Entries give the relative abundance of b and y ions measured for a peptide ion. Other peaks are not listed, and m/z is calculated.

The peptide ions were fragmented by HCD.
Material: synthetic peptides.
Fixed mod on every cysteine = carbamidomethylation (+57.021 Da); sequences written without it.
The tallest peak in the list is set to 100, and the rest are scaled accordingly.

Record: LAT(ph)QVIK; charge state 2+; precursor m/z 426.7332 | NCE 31
147.1128 : 100 = y1;
185.1284 : 61 = b2;
260.1969 : 63 = y2;
359.2653 : 41 = y3;
366.1425 : 7 = b3;
370.1911 : 2 = y6^2;
487.3239 : 34 = y4;
494.2010 : 11 = b4;
593.2695 : 9 = b5;
668.3379 : 8 = y5;
739.3750 : 24 = y6

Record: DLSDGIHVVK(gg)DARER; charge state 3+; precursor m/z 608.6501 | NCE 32
175.1190 : 5 = y1;
229.1183 : 10 = b2;
266.1535 : 15 = y4^2;
316.1503 : 2 = b3;
444.7359 : 1 = y6^2;
488.1987 : 2 = b5;
494.2701 : 6 = y7^2;
531.2997 : 6 = y4;
543.8044 : 12 = y8^2;
612.3338 : 35 = y9^2;
646.3267 : 1 = y5;
668.8759 : 6 = y10^2;
697.3866 : 40 = y11^2;
738.3417 : 1 = b7;
754.9000 : 26 = y12^2;
798.4161 : 100 = y13^2;
987.5330 : 2 = y7;
1293.6433 : 1 = b11

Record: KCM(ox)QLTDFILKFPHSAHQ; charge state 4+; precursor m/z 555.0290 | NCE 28
147.0764 : 96 = y1;
282.6171 : 12 = b4^2;
284.1353 : 8 = y2;
338.6617 : 8 = y6^2;
339.1591 : 15 = b5^2;
355.1725 : 4 = y3;
389.6830 : 35 = b6^2;
393.2207 : 15 = y10^3;
412.1959 : 8 = y7^2;
447.1964 : 12 = b7^2;
476.2434 : 31 = y8^2;
480.5858 : 19 = y12^3;
514.2684 : 15 = y13^3;
514.6000 : 19 = b12^3;
520.7306 : 12 = b8^2;
532.7855 : 100 = y9^2;
564.2269 : 58 = b4;
579.2634 : 8 = y5;
589.3275 : 58 = y10^2;
592.6372 : 4 = b14^3;
662.8617 : 42 = y11^2;
676.3162 : 38 = y6;
677.3109 : 42 = b5;
691.0132 : 15 = b17^3;
697.0046 : 19 = y17^3;
697.8622 : 4 = b11^2;
720.3751 : 81 = y12^2;
770.8990 : 50 = y13^2;
771.3964 : 50 = b12^2;
778.3586 : 4 = b6;
823.3846 : 23 = y7;
893.3856 : 31 = b7;
951.4796 : 15 = y8;
1040.4540 : 12 = b8;
1064.5636 : 4 = y9